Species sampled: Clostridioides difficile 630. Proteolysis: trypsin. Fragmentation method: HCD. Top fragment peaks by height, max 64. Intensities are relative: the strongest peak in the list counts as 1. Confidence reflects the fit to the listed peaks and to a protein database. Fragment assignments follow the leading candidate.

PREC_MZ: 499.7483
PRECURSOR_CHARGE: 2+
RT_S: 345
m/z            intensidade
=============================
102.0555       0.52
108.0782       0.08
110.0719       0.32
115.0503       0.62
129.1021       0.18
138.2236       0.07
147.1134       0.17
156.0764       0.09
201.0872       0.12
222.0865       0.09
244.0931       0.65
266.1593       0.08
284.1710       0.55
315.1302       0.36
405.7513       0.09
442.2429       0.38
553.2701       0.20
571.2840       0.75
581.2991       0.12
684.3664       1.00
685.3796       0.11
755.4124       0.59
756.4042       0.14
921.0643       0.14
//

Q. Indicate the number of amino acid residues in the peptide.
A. 10 residues in total.

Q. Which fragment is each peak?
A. 102.06 (E immonium), 110.07 (H immonium), 115.05 (b2), 129.10 (y1-H2O), 147.11 (y1), 201.09 (int. EA), 244.09 (b3), 266.16 (y2-H2O), 284.17 (y2), 315.13 (b4), 442.24 (y4), 553.27 (y5-H2O), 571.28 (y5), 684.37 (y6), 755.41 (y7)

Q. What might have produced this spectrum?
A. GGEALESAHK, probability 0.99